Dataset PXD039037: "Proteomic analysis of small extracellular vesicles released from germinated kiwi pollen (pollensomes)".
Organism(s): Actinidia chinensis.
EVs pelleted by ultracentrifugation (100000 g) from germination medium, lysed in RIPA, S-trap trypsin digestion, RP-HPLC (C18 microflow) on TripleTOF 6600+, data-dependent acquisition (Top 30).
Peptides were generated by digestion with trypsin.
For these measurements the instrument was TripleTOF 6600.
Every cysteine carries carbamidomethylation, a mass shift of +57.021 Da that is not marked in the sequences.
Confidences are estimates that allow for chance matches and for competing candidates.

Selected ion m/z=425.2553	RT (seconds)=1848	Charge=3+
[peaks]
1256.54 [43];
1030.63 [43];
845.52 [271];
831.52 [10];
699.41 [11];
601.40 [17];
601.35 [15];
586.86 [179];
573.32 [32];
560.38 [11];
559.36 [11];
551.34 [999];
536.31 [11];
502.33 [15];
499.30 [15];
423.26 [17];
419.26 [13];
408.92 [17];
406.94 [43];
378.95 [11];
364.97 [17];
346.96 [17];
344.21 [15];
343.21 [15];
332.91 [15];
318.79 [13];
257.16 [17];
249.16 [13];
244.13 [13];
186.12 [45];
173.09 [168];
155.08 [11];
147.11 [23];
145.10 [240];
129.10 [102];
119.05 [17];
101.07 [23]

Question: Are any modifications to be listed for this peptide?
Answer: No, none to report.

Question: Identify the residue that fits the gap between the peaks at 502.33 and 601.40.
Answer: Observed difference: 99.07. Matching residue: valine (V). Residue mass: 99.07.

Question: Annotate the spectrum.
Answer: y1 +K at 147.11, y4 +ELL at 502.33, y5 +V at 601.40, y7 +PF at 845.52, y7++ at 423.26, y9 +GK at 1030.63, y10++ +A at 551.34, y11++ +A at 586.86, b2 +TA at 173.09, b3 +A at 244.13, y1-H2O at 129.10, a2 at 145.10, GK internal at 186.12, PFVELL internal at 699.41

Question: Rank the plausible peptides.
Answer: TAAGKPFVELLK
Probability correct: 0.99
Other candidates: -

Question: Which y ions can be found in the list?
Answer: y1, y4, y5, y7, y9, y10 and y11.

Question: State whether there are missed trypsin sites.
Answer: None.

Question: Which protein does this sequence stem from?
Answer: Fructose-bisphosphate aldolase (CEY00_Acc13454, A0A2R6QW32), residues 83 to 94.